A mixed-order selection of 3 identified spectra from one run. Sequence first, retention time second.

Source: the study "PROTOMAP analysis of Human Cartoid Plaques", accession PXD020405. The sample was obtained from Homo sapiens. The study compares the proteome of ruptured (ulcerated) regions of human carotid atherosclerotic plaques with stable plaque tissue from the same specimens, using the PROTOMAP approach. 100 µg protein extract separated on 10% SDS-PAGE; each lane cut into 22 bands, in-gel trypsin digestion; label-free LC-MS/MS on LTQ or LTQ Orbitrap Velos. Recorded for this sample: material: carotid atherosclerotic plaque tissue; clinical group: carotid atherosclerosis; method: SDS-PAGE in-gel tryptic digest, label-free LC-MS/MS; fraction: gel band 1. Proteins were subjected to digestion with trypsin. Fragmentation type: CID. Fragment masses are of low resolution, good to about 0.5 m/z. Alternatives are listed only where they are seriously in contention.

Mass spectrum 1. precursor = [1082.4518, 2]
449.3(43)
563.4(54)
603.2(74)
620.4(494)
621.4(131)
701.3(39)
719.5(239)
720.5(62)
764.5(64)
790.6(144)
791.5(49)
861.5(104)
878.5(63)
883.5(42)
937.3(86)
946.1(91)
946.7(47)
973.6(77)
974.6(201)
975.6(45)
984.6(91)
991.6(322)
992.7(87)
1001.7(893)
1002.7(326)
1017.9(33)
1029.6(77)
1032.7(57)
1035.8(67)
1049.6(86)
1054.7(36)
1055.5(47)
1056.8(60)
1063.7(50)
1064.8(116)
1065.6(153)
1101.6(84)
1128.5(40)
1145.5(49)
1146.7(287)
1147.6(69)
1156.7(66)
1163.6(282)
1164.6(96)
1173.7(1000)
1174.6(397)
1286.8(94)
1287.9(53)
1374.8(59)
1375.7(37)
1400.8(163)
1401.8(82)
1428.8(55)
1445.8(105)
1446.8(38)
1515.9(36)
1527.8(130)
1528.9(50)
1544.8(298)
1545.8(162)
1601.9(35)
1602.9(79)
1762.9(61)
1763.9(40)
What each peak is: 449.3 y(3) | 563.4 y(4) | 620.4 y(5) | 621.4 y(5) 13C | 719.5 y(6) | 720.5 y(6) 13C | 764.5 b(6) | 790.6 y(7) | 791.5 y(7) 13C | 861.5 b(7)-NH3 | 878.5 b(7) | 937.3 y(16)-H2O(2+) | 946.1 y(16)(2+) | 973.6 b(8)-H2O | 974.6 b(8)-NH3 | 975.6 b(8)-NH3 13C | 984.6 y(9)-NH3 | 991.6 b(8) | 992.7 b(8) 13C | 1001.7 y(9) | 1002.7 y(9) 13C | 1146.7 b(9)-NH3 | 1147.6 b(9)-NH3 13C | 1156.7 y(10)-NH3 | 1163.6 b(9) | 1164.6 b(9) 13C | 1173.7 y(10) | 1174.6 y(10) 13C | 1286.8 y(11) | 1287.9 y(11) 13C | 1374.8 b(11) | 1375.7 b(11) 13C | 1400.8 y(12) | 1401.8 y(12) 13C | 1428.8 b(12)-NH3 | 1445.8 b(12) | 1446.8 b(12) 13C | 1515.9 y(13) | 1527.8 b(13)-NH3 | 1528.9 b(13)-NH3 13C | 1544.8 b(13) | 1545.8 b(13) 13C | 1601.9 b(14) | 1602.9 y(14) | 1762.9 y(15) | 1763.9 y(15) 13C
Peptide: LC(+57.02)QC(+57.02)SDNID(+57.02)PNAVGNC(+57.02)NR 90%
RT (min): 66.9

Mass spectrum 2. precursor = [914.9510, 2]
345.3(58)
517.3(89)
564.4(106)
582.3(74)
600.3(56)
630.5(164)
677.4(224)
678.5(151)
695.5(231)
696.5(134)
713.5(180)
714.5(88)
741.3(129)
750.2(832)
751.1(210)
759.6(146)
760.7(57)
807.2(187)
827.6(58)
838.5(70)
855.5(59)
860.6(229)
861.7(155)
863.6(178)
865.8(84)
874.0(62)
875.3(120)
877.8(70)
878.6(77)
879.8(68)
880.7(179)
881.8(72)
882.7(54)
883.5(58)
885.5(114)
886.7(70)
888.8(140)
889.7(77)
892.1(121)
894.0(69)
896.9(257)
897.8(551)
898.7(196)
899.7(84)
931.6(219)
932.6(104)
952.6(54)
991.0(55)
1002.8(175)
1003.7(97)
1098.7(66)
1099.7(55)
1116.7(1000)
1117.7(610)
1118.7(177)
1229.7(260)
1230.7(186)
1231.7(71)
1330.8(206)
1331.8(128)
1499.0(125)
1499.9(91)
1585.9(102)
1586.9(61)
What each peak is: 345.3 y(3) | 517.3 y(4) | 582.3 b(6)-H2O | 600.3 b(6) | 630.5 y(5) | 695.5 b(7)-H2O | 713.5 b(7) | 714.5 b(7) 13C | 750.2 y(14)(2+) | 759.6 y(6) | 760.7 y(6) 13C | 807.2 y(15)(2+) | 827.6 b(8) | 860.6 y(7) | 861.7 y(7) 13C | 931.6 y(8) | 932.6 y(8) 13C | 952.6 b(10)-NH3 | 1002.8 y(9) | 1003.7 y(9) 13C | 1098.7 y(10)-H2O | 1116.7 y(10) | 1117.7 y(10) 13C | 1229.7 y(11) | 1230.7 y(11) 13C | 1330.8 y(12) | 1331.8 y(12) 13C | 1499.0 y(14) | 1499.9 y(14) 13C | 1585.9 b(15) | 1586.9 b(15) 13C
Peptide: ESNPATINAATELD(+57.02)TPK 85%
RT (min): 82.8

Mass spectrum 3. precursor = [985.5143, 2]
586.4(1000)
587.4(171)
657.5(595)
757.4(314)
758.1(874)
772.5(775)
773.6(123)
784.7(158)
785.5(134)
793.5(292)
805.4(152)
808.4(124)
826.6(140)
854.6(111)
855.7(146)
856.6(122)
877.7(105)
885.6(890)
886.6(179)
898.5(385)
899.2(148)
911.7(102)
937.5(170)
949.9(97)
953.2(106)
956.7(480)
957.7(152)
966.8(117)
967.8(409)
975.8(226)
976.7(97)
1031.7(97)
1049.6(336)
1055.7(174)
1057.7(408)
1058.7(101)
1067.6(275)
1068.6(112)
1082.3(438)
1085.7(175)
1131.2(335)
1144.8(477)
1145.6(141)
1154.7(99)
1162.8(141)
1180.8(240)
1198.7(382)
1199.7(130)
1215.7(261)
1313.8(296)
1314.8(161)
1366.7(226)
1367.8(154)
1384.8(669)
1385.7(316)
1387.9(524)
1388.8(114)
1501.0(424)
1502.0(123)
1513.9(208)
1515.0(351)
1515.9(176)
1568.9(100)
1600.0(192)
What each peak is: 586.4 y(5) | 587.4 y(5) 13C | 657.5 y(6) | 772.5 y(7) | 773.6 y(7) 13C | 826.6 b(8) | 885.6 y(8) | 886.6 y(8) 13C | 898.5 y(17)(2+) | 956.7 y(9) | 957.7 y(9) 13C | 1057.7 y(10) | 1058.7 y(10) 13C | 1067.6 b(11)-H2O | 1068.6 b(11)-H2O 13C | 1085.7 b(11) | 1144.8 y(11) | 1145.6 y(11) 13C | 1180.8 b(12)-H2O | 1198.7 b(12) | 1199.7 b(12) 13C | 1215.7 y(12) | 1313.8 b(13) | 1314.8 b(13) 13C | 1366.7 b(14)-H2O | 1367.8 b(14)-H2O 13C | 1384.8 b(14) | 1385.7 b(14) 13C | 1387.9 y(13) | 1388.8 y(13) 13C | 1501.0 y(14) | 1502.0 y(14) 13C | 1568.9 b(16) | 1600.0 y(15)
Peptide: SSPVVID(+57.02)ASTAIDAPSNLR 90%
RT (min): 100.9